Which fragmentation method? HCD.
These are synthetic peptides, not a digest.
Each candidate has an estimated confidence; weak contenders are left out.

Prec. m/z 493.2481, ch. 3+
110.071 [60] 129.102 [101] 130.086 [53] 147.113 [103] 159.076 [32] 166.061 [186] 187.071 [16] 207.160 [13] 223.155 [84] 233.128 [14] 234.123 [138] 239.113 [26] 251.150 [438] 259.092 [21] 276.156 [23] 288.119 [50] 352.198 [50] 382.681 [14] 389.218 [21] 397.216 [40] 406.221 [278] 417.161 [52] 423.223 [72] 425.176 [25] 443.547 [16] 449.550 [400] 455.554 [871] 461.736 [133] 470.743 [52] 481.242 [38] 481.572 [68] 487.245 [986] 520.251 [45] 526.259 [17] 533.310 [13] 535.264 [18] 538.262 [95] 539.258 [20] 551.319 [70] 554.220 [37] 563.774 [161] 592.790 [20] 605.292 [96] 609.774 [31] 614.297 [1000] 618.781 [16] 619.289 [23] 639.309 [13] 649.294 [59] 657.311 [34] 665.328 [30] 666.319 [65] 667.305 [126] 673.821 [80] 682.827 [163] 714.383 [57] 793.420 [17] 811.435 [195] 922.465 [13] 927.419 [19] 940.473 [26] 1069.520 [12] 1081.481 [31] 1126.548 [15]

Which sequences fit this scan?
1) IHTGEEPYKFEK | very strong, 99%

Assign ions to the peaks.
614.297 y10++
487.245 prec-H2O+++
455.554 y11+++
251.150 b2
406.221 y6++
811.435 y6
682.827 y11++
563.774 y9++
461.736 y7-H2O++
667.305 b6
147.113 y1
129.102 y1-H2O
605.292 y10-H2O++
538.262 b5
223.155 a2
673.821 y11-H2O++
423.223 y3
551.319 y4
666.319 b11++
110.071 imm H
649.294 b6-H2O
714.383 y5
130.086 y1-NH3
417.161 int(TGEE)
470.743 y7++
288.119 int(TGE)
352.198 b3
520.251 b5-H2O
397.216 y6-H2O++
657.311 b11-H2O++
159.076 int(TG)
665.328 int(PYKFE)
239.113 int(HT)
940.473 y7
425.176 int(HTGE)
276.156 y2
389.218 int(PYK)
259.092 int(EE)
592.790 b10-H2O++
927.419 b8
535.264 y8++
526.259 y8-H2O++
793.420 y6-H2O
187.071 int(GE)
1126.548 y9
382.681 b7++
639.309 a6
533.310 y4-H2O
922.465 y7-H2O
1069.520 y8